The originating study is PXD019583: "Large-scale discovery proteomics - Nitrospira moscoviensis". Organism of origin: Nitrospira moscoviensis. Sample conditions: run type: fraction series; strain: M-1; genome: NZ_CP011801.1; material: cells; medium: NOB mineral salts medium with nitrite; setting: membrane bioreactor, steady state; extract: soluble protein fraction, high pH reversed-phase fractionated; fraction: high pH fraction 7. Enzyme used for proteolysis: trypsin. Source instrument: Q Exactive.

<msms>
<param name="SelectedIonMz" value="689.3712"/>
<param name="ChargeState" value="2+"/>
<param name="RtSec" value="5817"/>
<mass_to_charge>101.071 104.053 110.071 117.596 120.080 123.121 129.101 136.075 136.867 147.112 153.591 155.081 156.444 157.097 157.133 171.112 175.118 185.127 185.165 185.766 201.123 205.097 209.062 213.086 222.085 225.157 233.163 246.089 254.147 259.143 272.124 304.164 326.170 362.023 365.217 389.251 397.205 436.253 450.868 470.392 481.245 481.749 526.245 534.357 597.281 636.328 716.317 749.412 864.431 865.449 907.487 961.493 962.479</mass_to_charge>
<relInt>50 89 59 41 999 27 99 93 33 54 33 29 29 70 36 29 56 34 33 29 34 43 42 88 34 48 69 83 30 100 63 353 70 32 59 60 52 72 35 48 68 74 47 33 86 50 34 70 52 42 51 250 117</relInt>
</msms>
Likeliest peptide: VGFLPDIAEAFAK, 0.99
Molecular formula: C66H100N14O18; Calculated mass: 1376.7340 Da; Share of listed intensity explained: 65%; Cleavages seen: 9 of 12; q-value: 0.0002; Neutral mass: 1376.728 Da
Assigned peaks: 147.11 (y1 +K), 365.22 (y3 +FA), 436.25 (y4 +A), 636.33 (y6 +AE), 749.41 (y7 +I), 864.43 (y8 +D), 961.49 (y9 +P), 481.25 (y9++), 157.10 (b2 +VG), 304.16 (b3 +F), 201.12 (y2-NH3), 129.10 (a2), 157.13 (internal IA-CO), 185.13 (internal IA), 205.10 (internal GF), 213.09 (internal PD), 272.12 (internal AEA), 326.17 (internal LPD), 397.21 (internal PDIA), 526.25 (internal PDIAE), 597.28 (internal PDIAEA), 120.08 (immonium F), 481.75 (y9++ 13C)